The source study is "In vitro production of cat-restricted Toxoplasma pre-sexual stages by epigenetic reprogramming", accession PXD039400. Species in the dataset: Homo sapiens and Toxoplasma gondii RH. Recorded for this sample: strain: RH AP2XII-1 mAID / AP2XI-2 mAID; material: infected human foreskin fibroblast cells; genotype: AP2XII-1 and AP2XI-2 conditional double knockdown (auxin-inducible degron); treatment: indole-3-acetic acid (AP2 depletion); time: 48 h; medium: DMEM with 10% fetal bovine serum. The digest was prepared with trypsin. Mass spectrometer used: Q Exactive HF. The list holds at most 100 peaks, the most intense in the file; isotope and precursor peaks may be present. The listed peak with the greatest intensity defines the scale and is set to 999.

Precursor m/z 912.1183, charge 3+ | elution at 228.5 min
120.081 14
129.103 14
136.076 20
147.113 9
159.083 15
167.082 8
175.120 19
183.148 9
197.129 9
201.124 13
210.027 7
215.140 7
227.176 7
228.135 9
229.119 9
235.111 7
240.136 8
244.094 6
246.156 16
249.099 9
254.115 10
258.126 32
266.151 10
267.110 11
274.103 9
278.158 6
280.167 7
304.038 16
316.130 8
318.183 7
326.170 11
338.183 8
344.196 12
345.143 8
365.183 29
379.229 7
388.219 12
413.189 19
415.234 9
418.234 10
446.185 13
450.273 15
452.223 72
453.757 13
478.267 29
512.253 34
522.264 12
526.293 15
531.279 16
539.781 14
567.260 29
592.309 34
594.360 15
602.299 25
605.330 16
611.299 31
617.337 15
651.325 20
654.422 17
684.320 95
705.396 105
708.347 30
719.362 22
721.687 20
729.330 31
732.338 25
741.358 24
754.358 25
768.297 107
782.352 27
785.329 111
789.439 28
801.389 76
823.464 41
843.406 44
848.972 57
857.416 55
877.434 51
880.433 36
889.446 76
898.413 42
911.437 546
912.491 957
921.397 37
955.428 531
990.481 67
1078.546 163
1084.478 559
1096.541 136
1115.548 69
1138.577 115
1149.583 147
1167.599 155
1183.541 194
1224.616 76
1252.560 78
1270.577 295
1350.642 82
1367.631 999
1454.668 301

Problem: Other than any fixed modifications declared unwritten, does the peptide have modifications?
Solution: Yep: dioxidation on W21.

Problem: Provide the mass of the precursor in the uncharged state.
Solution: 2733.333 Da, where the mass equals 3 times (m/z − 1.00728).

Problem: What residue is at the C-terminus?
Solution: Arginine, R.

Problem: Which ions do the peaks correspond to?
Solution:
175.12  y1
338.18  y2
452.22  y3
567.26  y4
785.33  y5
898.41  y6
955.43  y7
1084.48  y8
1183.54  y9
1270.58  y10
1367.63  y11
684.32  y11^2
1454.67  y12
823.46  b8
1167.60  b12
768.30  y5-17
1252.56  y10-18
365.18  b4-17
478.27  b5-17
592.31  b6-17
705.40  b7-17
1078.55  b11-18
1149.58  b12-18
197.13  internal-PV
201.12  internal-LS
215.14  internal-LT
228.14  internal-LN
229.12  internal-VE
244.09  internal-GDA
274.10  internal-TGD
345.14  internal-TGDA
594.36  internal-PVGLNL
136.08  Imm-Y

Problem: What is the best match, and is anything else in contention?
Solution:
1. QPVGLNLTTGDALSPSVEGIW[Dioxidation]DNYR (fairly confident)